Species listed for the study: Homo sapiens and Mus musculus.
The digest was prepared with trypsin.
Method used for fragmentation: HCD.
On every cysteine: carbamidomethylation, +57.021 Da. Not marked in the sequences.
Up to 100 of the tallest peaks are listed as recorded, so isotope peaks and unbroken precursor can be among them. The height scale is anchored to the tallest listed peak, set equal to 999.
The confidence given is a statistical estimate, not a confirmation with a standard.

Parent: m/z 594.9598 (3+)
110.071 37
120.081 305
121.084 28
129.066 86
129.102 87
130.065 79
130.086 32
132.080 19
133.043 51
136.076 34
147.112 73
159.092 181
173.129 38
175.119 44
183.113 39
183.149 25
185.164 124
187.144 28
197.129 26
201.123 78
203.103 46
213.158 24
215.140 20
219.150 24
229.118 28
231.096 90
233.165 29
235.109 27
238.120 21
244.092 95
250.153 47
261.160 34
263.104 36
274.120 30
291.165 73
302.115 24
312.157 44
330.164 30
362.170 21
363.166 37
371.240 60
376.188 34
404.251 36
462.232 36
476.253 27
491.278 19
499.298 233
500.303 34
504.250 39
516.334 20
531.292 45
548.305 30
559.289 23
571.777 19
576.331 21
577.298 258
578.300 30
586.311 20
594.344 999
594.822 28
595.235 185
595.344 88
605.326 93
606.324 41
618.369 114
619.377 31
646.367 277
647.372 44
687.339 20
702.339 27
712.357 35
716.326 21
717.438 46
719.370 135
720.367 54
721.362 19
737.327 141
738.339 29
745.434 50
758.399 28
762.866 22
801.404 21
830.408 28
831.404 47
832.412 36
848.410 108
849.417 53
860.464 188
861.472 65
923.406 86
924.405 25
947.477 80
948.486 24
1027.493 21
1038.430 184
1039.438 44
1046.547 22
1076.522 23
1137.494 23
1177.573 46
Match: RTIQFVDWCPT(fo)GFK (0.75)
Observed mass: 1781.858 Da
Assigned peaks:
y1 147.112
y5 577.298
y6 737.327
y7 923.406
y8 1038.430
y9 1137.494
b3 371.240
b4 499.298
b4^2 250.153
b5 646.367
b6 745.434
b7 860.464
b8 1046.547
y1-18 129.102
y1-17 130.086
y4-18 462.232
y5-18 559.289
a5 618.369
a6 717.438
internal TI-28 187.144
internal TI-18 197.129
internal TI 215.140
internal DW-28 274.120
internal DW 302.115
internal FVD 362.170
imm. F 120.081
imm. C(cam) 133.043
imm. W 159.092
imm. F iso1 121.084
b4 iso1 500.303
y5 iso1 578.300
a5 iso1 619.377
b5 iso1 647.372
b7 iso1 861.472
y7 iso1 924.405
y8 iso1 1039.438